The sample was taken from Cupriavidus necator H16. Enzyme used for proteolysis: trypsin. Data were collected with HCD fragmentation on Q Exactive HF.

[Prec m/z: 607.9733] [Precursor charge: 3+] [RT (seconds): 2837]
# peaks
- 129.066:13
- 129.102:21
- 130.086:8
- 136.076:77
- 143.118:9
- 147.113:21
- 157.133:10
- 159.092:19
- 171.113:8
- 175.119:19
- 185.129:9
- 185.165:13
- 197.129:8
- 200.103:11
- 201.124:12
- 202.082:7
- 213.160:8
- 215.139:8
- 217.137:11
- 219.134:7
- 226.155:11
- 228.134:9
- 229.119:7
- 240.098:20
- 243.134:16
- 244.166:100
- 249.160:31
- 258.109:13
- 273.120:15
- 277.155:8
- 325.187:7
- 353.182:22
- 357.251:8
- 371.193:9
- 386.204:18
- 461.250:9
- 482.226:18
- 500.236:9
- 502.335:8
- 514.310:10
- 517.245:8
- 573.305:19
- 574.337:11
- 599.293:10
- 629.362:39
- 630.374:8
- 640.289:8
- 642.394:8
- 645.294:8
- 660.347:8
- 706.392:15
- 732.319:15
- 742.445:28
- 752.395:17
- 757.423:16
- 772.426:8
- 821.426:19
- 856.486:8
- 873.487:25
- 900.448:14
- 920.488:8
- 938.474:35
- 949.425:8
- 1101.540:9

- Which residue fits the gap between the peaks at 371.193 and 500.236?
  Observed difference: 129.043. Matching residue: glutamate (E). Residue mass: 129.043.

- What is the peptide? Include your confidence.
  1. EQLEYSAQMINSAIPK (99%)

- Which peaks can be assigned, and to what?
  244.166 y2 | 136.076 imm(Y) | 629.362 y6 | 249.160 y5-H2O²⁺ | 742.445 y7 | 873.487 y8 | 353.182 b3-H2O | 147.113 y1 | 129.102 y1-H2O | 240.098 b2-H2O | 482.226 b4-H2O | 386.204 int INSA | 243.134 int LE | 273.120 int NSA | 732.319 b6-H2O | 258.109 b2 | 226.155 y2-H2O | 200.103 int AQ | 157.133 int AI-CO | 228.134 int IN | 185.129 int AI | 500.236 b4 | 371.193 b3 | 130.086 y1-NH3 | 949.425 b8 | 645.294 b5-H2O | 215.139 int LE-CO | 357.251 y3 | 202.082 int NS